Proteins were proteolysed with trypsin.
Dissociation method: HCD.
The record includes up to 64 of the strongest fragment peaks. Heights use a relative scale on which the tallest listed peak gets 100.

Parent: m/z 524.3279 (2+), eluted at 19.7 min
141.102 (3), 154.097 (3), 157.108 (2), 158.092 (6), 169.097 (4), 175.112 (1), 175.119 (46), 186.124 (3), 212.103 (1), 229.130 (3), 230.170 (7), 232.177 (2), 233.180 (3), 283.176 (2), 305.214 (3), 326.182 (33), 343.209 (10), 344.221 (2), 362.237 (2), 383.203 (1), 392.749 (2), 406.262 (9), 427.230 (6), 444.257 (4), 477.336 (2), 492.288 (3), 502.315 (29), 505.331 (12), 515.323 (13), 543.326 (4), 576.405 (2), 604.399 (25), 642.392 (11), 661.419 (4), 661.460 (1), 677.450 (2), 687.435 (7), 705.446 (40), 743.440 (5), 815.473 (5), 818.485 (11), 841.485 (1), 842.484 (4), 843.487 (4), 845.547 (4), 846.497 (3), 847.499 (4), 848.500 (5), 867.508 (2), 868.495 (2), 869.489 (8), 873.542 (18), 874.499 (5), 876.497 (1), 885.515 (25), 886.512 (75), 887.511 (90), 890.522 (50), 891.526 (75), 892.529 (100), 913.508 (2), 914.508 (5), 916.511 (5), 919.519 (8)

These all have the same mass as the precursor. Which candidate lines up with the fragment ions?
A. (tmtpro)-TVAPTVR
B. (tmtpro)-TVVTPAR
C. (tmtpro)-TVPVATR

Choose B, (tmtpro)-TVVTPAR. b and y ions matched in the spectrum: 6 for A, 10 for B and 6 for C.

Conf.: almost certain, 99%
Assigned peaks:
175.119 → y1 +R
343.209 → y3 +PA
444.257 → y4 +T
543.326 → y5 +V
642.392 → y6 +V
406.262 → b1 +(tmtpro)-T
505.331 → b2 +V
604.399 → b3 +V
705.446 → b4 +T
873.542 → b6 +PA
157.108 → y1-H2O
158.092 → y1-NH3
229.130 → y2-NH3
326.182 → y3-NH3
427.230 → y4-NH3
687.435 → b4-H2O
477.336 → a2
576.405 → a3
677.450 → a4
845.547 → a6
515.323 → p-H2O 2+
305.214 → intact tag